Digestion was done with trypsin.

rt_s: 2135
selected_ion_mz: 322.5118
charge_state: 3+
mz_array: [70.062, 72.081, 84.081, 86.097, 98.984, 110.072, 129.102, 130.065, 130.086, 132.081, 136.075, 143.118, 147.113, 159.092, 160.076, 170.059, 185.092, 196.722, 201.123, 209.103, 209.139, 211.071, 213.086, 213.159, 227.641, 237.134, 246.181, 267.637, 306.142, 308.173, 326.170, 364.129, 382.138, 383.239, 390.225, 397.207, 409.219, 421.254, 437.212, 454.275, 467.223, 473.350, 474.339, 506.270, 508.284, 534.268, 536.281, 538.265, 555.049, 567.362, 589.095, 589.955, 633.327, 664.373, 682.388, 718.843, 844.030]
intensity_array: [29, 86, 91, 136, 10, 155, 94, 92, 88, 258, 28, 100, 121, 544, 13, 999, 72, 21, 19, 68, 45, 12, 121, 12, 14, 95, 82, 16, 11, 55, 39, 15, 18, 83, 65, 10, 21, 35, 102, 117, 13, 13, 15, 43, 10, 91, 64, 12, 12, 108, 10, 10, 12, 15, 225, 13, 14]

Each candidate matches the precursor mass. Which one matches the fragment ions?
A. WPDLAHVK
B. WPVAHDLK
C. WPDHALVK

It is A, WPDLAHVK.

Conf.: 99%
Annotation:
- immonium V, 72.081
- immonium K-NH3, 84.081
- immonium L/I, 86.097
- immonium H, 110.072
- y(1)-H2O, 129.102
- y(1)-NH3, 130.086
- y(1), 147.113
- immonium W, 159.092
- y(4)++, 227.641
- y(2), 246.181
- internal AHV, 308.173
- internal PDL, 326.170
- y(3), 383.239
- y(7)++, 390.225
- internal PDLA, 397.207
- internal LAHV, 421.254
- internal DLAH, 437.212
- y(4), 454.275
- internal PDLAH, 534.268
- y(5), 567.362
- y(6)-H2O, 664.373
- y(6), 682.388